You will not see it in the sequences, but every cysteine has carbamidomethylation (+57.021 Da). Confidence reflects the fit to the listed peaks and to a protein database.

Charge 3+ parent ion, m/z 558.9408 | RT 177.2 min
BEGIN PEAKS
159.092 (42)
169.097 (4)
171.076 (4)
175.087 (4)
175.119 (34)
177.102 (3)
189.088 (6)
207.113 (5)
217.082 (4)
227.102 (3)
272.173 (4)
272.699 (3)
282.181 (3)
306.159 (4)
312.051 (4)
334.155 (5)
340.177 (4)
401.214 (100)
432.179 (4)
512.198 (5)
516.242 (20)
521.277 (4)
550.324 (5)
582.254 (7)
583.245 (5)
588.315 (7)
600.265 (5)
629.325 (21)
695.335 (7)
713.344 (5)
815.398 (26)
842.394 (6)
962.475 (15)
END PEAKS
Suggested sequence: QSDTPAIFWLDPER, 99%
Modified residues: none
Molecular formula: C76H111N19O24
Calculated monoisotopic mass: 1673.8049 Da
Mass error: -2.6 ppm
From protein: Isocitrate dehydrogenase [NADP] (idh, Q9I0L4)
Location: 479-492
Taxon: Pseudomonas aeruginosa
Neutral mass: 1673.801 Da
Explained peaks:
175.119  y1
401.214  y3
516.242  y4
629.325  y5
815.398  y6
962.475  y7
432.179  b4
600.265  b6
713.344  b7
306.159  y5-H2O++
512.198  b5-NH3
582.254  b6-H2O
583.245  b6-NH3
695.335  b7-H2O
842.394  b8-H2O
169.097  internal PA
189.088  internal DT-CO
217.082  internal DT
227.102  internal PE
282.181  internal PAI
334.155  internal FW
159.092  imm. W

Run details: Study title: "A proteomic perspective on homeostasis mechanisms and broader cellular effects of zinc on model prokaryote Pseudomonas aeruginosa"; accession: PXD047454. The sample derives from Pseudomonas aeruginosa PAO1. Recorded for this sample: material: cells; medium: M9 minimal medium; time: 16 h (mid-log phase). For digestion, trypsin was used. MS/MS acquired on Q Exactive.